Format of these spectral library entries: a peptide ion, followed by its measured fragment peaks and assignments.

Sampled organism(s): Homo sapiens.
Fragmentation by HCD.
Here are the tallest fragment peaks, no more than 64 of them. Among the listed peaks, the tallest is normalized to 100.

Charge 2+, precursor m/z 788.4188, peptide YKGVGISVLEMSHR
120.080 11
129.102 62
136.075 13 [imm(Y)]
147.112 8
175.118 14 [y1]
214.117 11 [GVG internal]
247.142 8
249.121 4
275.135 8 [b2-NH3]
277.118 32
285.190 3 [KGV internal]
292.165 31 [b2]
299.207 4
310.175 35
311.174 3
313.187 24
327.202 3 [GVGI internal]
332.124 3
348.155 3
349.184 8 [b3]
366.147 3
375.165 3
381.210 17
399.206 8 [y3]
408.158 30
420.258 14 [a4]
448.251 8 [b4]
455.291 8
479.194 22
483.287 4
511.214 3
512.253 27
513.249 3
530.243 11 [y4]
590.357 3
597.235 3
614.256 4
618.354 12 [b6]
641.287 4 [y5-H2O]
642.252 8
642.838 14 [y12^2]
659.290 13 [y5]
702.372 8
706.887 25 [y13^2]
733.360 3
736.369 3
762.372 3
769.382 3
772.379 24 [y6]
773.372 4
777.400 10
779.407 10 [p-H2O^2]
779.897 8 [p-NH3^2]
871.441 16 [y7]
872.431 4
958.477 70 [y8]
996.245 3
1071.564 17 [y9]
1111.561 3 [y10-NH3]
1128.580 90 [y10]
1227.625 10
1284.671 100 [y12]
1286.651 9
1423.068 3
ID confidence: 99%